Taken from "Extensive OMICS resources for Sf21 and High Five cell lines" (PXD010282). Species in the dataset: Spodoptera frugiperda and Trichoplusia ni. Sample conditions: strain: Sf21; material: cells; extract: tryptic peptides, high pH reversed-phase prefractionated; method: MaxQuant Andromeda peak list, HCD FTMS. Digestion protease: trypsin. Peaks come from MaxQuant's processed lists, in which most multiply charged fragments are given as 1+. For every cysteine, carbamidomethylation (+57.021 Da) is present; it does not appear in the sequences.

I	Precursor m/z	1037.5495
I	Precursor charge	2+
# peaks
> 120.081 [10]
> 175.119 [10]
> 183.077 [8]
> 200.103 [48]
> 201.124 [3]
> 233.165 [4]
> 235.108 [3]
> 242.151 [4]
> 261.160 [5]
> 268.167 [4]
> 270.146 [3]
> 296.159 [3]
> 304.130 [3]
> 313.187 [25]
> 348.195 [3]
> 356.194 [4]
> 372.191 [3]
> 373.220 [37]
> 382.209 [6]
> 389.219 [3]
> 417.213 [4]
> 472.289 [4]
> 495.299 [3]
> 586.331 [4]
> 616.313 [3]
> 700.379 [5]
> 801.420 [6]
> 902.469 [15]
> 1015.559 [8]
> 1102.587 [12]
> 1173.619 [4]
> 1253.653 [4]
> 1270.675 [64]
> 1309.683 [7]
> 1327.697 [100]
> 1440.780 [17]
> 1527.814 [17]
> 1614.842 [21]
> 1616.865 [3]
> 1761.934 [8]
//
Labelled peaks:
175.119 → y1+ +R
373.220 → y3+ +PT
472.289 → y4+ +V
586.331 → y5+ +N
700.379 → y6+ +N
801.420 → y7+ +T
902.469 → y8+ +T
1015.559 → y9+ +L
1102.587 → y10+ +S
1173.619 → y11+ +A
1270.675 → y12+ +P
1327.697 → y13+ +G
1440.780 → y14+ +L
1527.814 → y15+ +S
1614.842 → y16+ +S
200.103 → b2+ +AQ
313.187 → b3+ +L
356.194 → y3-NH3+
1253.653 → y12-NH3+
1309.683 → y13-H2O+
183.077 → b2-NH3+
296.159 → b3-NH3+
616.313 → b6-H2O+
201.124 → int. SL
233.165 → int. LF-CO
235.108 → int. FS
242.151 → int. QL
261.160 → int. LF
268.167 → int. LGP
348.195 → int. LFS
389.219 → int. QLF
120.081 → imm F
Interpretation: AQLFSSLGPASLTTNNVPTR
Match confidence: high
Also possible: none
PTMs: none
Formula: C90H148N26O30
Calculated monoisotopic mass: 2073.0855 Da
Error: -0.5 ppm
Matched intensity: 93%
Bond coverage: 17 of 19
Source protein: SFRICE_010387 (SFRICE_010387, A0A2H1WN45)
Protein positions: 536-555
Taxon: Spodoptera frugiperda
Neutral mass: 2073.084 Da